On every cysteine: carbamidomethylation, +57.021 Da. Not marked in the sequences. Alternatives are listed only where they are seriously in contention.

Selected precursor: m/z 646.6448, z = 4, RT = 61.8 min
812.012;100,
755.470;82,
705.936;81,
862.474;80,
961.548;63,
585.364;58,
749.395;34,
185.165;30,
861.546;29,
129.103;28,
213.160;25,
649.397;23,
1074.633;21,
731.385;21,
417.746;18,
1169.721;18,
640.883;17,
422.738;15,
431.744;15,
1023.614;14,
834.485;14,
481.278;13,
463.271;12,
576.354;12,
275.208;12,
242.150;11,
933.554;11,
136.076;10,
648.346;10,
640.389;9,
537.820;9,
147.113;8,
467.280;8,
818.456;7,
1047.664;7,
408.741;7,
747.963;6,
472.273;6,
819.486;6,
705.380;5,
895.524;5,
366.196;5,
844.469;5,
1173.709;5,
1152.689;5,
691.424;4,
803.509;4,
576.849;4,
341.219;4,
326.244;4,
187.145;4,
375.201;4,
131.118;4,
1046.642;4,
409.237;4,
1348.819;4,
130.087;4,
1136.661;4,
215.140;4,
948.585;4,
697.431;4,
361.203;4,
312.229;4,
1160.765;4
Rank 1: GASRLYTLVLVLQPQRVLLGMKK (confidence 99%)
Elemental formula: C118H207N33O29S; Calculated monoisotopic mass: 2582.5458 Da; Mass error: +1.7 ppm; Share of listed intensity explained: 87%; Organism: Homo sapiens
Fragment assignments:
- y1-H2O, 129.103
- y1-NH3, 130.087
- imm(Y), 136.076
- y1, 147.113
- internal-LV-CO, 185.165
- internal-TL-CO, 187.145
- internal-LV, 213.160
- internal-TL, 215.140
- internal-LQ, 242.150
- y2, 275.208
- internal-VLV, 312.229
- internal-LVL, 326.244
- internal-VLQ, 341.219
- b7-H2O++, 366.196
- b7++, 375.201
- b8-H2O++, 422.738
- b8++, 431.744
- y4, 463.271
- b9-H2O++, 472.273
- b9++, 481.278
- b10++, 537.820
- y5, 576.354
- y10-NH3++, 576.849
- y10++, 585.364
- y11-NH3++, 640.883
- b6, 648.346
- y11++, 649.397
- y12++, 705.936
- b7-H2O, 731.385
- b7, 749.395
- y13++, 755.470
- y14++, 812.012
- a8, 834.485
- b8-H2O, 844.469
- y15++, 861.546
- b8, 862.474
- a9, 933.554
- b9, 961.548
- a10, 1046.642
- b10, 1074.633
- y10-NH3, 1152.689
- y10, 1169.721
- b11, 1173.709

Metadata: Sample species: Homo sapiens. The peptides come from proteins digested with trypsin. Tandem mass spectra were obtained by HCD.